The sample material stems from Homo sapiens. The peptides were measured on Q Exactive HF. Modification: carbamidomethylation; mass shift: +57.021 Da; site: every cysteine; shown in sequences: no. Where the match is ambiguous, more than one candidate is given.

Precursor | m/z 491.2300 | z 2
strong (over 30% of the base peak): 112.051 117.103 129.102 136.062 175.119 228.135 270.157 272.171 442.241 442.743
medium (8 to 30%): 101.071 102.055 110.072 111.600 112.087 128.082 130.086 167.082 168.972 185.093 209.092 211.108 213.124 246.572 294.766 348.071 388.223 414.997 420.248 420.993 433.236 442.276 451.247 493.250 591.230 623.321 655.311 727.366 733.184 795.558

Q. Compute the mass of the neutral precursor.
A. From (m/z − 1.00728) × 2 we get 980.445 Da.

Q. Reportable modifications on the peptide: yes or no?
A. Yes, as follows: phosphorylation on T5.

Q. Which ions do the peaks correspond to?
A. 175.119: y1, 272.171: y2, 727.366: y6-H3PO4, 442.241: prec-H3PO4²⁺, 102.055: imm. E, 112.087: imm. R-NH3

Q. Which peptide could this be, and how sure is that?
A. RDEKT[Phospho]PR
Reliability: confident, 99%

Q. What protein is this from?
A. Protein cramped-like (CRAMP1, Q96RY5), residues 47 to 53.